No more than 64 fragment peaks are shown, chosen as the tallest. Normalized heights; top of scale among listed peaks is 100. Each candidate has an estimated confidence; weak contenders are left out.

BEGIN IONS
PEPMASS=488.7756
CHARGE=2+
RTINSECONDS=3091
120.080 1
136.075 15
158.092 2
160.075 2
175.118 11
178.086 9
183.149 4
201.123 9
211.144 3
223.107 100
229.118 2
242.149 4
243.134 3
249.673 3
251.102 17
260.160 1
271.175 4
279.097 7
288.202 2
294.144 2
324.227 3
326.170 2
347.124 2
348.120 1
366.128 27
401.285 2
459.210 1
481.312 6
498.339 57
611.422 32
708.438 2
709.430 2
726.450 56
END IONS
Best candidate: SYDLPILR (confidence 0.99)
Chemical formula: C45H73N11O13
Calculated mass: 975.5389 Da
Error: -2.3 ppm
Share of listed intensity explained: 93%
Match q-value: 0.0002
Precursor neutral mass: 975.537 Da
Termini: one end was not made by the enzyme
Residues whose order the peaks leave open: S1-Y2
Assignments: imm. Y = 136.075, y1-NH3 = 158.092, y1 = 175.118, internal LP-CO = 183.149, internal DL-CO = 201.123, internal LP = 211.144, a2 = 223.107, internal DL = 229.118, y4++ = 249.673, b2 = 251.102, y2-NH3 = 271.175, internal YD = 279.097, y2 = 288.202, internal LPI = 324.227, internal DLP = 326.170, b3-H2O = 348.120, b3 = 366.128, y3 = 401.285, y4-NH3 = 481.312, y4 = 498.339, y5 = 611.422, y6-H2O = 708.438, y6 = 726.450

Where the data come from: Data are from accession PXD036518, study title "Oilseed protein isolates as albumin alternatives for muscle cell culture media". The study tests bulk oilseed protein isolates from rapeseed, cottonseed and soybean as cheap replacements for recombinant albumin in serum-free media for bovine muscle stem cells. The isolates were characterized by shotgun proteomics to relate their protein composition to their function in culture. Alkaline extraction (pH 12.5), acid precipitation (pH 4.5), resolubilization at pH 7.2, 3 kDa ultrafiltration; DTT/IAA, S-trap trypsin digestion; nanoLC C18 100-min gradient, Orbitrap Exploris 480 DDA. For digestion, trypsin was used. Run on Orbitrap Exploris 480, fragmented with HCD.